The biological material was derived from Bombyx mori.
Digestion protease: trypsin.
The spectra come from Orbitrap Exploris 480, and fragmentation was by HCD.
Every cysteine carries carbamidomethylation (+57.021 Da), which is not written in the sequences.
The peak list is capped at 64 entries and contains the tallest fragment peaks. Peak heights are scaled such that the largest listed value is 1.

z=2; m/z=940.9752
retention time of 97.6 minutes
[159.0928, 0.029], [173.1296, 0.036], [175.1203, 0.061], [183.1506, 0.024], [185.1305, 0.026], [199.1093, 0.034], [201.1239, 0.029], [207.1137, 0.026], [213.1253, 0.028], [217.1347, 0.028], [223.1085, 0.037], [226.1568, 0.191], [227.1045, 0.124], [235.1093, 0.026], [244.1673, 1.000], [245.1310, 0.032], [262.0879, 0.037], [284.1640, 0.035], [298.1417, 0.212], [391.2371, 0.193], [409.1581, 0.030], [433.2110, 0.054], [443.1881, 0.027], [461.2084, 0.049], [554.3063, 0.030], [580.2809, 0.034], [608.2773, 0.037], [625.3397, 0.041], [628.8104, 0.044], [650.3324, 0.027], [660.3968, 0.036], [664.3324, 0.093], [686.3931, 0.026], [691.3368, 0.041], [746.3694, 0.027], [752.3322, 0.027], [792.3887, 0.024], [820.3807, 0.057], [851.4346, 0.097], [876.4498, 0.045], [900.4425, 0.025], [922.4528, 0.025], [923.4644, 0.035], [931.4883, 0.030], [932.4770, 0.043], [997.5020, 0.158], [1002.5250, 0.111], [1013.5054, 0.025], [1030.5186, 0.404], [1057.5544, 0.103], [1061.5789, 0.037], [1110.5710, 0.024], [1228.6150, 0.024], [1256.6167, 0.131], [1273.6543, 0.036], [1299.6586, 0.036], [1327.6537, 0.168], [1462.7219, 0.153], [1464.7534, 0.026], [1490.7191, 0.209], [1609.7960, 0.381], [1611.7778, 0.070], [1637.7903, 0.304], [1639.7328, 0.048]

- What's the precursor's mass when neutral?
  By the relation M = (m/z − 1.00728) × 2, M is 1879.936 Da.

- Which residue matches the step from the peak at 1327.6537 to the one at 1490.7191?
  The step is 163.0654; tyrosine (Y) has residue mass 163.0633 and matches it.

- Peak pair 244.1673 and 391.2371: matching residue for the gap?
  The gap comes to 147.0698. The residue that fits is phenylalanine (F), residue mass 147.0684.

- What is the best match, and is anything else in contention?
  FSNWREPIPEAYFPK, 99%

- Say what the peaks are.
  159.0928	Imm-W
199.1093	internal EP-CO
207.1137	a2
217.1347	internal FP-CO
226.1568	y2-H2O
227.1045	internal EP
235.1093	b2
244.1673	y2
245.1310	internal FP
298.1417	internal PEA
391.2371	y3
461.2084	internal PEAY
554.3063	y4
608.2773	internal PEAYF
625.3397	y5
628.8104	b10^2
664.3324	b11^2
691.3368	b5
792.3887	a6
820.3807	b6
851.4346	y7
1002.5250	a8
1030.5186	b8
1061.5789	y9
1228.6150	a10
1256.6167	b10
1299.6586	a11
1327.6537	b11
1462.7219	a12
1490.7191	b12
1609.7960	a13
1637.7903	b13

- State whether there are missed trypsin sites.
  1, on the C-terminal side of R5.

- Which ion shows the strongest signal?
  m/z 244.1673 is identified as y2, representing the last 2 residues (PK), charge 1+.

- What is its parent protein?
  Phenoloxidase subunit 2 (Q27452), residues 265 to 279 (not unique: other genes encoding it, 2).

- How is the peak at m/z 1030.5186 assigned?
  Peak at m/z 1030.5186, assigned b8: the first 8 residues (FSNWREPI), charge 1+.